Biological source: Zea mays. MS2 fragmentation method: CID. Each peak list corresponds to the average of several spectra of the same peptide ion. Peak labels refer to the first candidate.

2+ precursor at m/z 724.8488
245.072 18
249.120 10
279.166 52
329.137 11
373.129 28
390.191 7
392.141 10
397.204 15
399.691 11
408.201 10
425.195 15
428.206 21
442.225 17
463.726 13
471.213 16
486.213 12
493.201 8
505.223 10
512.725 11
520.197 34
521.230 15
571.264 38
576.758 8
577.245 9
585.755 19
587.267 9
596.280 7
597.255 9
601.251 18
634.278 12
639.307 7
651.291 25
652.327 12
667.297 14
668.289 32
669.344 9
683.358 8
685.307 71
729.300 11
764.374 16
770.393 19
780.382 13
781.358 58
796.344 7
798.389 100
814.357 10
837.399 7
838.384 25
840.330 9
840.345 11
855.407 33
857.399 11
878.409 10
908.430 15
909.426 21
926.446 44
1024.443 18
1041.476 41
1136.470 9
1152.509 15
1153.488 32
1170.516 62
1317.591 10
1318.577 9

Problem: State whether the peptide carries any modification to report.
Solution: No, there is none to report.

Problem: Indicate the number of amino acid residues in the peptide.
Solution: Residue count: 13.

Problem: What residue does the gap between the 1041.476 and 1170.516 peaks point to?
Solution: The interval measures 129.040 and matches glutamate (E), residue mass 129.043.

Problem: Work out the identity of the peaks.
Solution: 279.166 [y2 +FL] | 408.201 [y3 +E] | 651.291 [y6 +GAD] | 764.374 [y7 +L] | 878.409 [y8 +N] | 329.137 [b3 +QEA] | 442.225 [b4 +I] | 571.264 [b5 +E] | 685.307 [b6 +N] | 798.389 [b7 +L] | 855.407 [b8 +G] | 926.446 [b9 +A] | 1041.476 [b10 +D] | 1170.516 [b11 +E] | 1317.591 [b12 +F] | 390.191 [y3-H2O] | 505.223 [y4-H2O] | 425.195 [b4-NH3] | 667.297 [b6-H2O] | 668.289 [b6-NH3] | 780.382 [b7-H2O] | 781.358 [b7-NH3] | 837.399 [b8-H2O] | 838.384 [b8-NH3] | 908.430 [b9-H2O] | 909.426 [b9-NH3] | 1024.443 [b10-NH3] | 1152.509 [b11-H2O] | 1153.488 [b11-NH3] | 770.393 [a7] | 245.072 [int. DE] | 373.129 [int. GADE] | 392.141 [int. DEF] | 428.206 [int. AIEN] | 1318.577 [b12 M+1]

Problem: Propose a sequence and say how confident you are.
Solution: QEAIENLGADEFL (99%)